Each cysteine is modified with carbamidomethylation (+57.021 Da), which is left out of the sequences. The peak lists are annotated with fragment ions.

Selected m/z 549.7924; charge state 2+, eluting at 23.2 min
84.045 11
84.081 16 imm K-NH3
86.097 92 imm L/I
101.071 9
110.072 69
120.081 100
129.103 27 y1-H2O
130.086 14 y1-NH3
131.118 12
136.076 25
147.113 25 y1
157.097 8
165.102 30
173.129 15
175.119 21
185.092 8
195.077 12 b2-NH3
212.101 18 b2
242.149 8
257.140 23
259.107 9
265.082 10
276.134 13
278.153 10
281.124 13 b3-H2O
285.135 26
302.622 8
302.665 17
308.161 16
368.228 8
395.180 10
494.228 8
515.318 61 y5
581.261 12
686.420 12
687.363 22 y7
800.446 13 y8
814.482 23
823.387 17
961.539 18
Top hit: NPSLGDPSALK (99%)
Modifications: none
Elemental formula: C47H79N13O17
Calculated monoisotopic mass: 1097.5717 Da
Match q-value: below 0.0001
Species: Echinococcus multilocularis
Residues whose order the peaks leave open: N1-P2, G5-D6, P7-L10

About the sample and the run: The sample under study is from Echinococcus multilocularis. Conditions of this sample: material: metacestode vesicle tissue; method: nanoLC C18, Q Exactive, data-dependent label-free. Peptides were produced with trypsin as the protease. Fragmentation method: HCD.